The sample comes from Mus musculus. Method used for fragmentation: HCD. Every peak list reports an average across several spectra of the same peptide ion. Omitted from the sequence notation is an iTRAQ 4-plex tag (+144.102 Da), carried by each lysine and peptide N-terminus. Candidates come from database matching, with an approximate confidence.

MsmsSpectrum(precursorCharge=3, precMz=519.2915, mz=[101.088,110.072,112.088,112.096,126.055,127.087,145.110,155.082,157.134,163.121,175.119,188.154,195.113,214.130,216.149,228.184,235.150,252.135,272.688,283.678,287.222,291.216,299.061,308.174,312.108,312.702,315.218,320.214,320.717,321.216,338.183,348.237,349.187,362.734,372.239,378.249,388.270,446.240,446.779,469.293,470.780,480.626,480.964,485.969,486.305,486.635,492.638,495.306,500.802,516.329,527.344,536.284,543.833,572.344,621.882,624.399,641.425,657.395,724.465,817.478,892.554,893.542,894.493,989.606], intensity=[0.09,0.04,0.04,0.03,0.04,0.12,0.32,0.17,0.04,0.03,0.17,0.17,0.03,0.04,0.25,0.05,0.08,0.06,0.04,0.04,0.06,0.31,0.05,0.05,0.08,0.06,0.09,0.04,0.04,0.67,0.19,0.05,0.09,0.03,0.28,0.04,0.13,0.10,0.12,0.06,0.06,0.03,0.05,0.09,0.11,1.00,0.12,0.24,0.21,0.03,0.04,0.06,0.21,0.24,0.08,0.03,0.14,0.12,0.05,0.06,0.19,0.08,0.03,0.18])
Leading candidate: AVGPPPAT(+79.97)PPRK
ID confidence: 99%
Chemical formula: C62[13C]6H115N18[15N]2O19P
Protein's organism: Mus musculus
Stretches of unproven order: P5-T8, P10-R11
Explained peaks: 486.635: prec-H3PO4+++ | 321.216: y4++ | 145.110: tag ion | 291.216: y1 | 372.239: b3 | 216.149: b1 | 495.306: y8-H3PO4++ | 572.344: y10-H3PO4++ | 543.833: y9-H3PO4++ | 892.554: y7-H3PO4 | 989.606: y8-H3PO4 | 188.154: a1 | 155.082: internal GP | 641.425: y4 | 127.087: internal GP-CO | 446.779: y7-H3PO4++ | 349.187: internal GPPP | 315.218: b2 | 621.882: y11-H3PO4++ | 312.702: y4-NH3++ | 287.222: a2 | 817.478: b8-H3PO4 | 252.135: internal GPP | 469.293: b4 | 724.465: y5-H3PO4 | 112.088: immonium R-NH3 | 527.344: y3-NH3 | 272.688: y3++ | 362.734: y5-H3PO4++ | 195.113: internal PP | 624.399: y4-NH3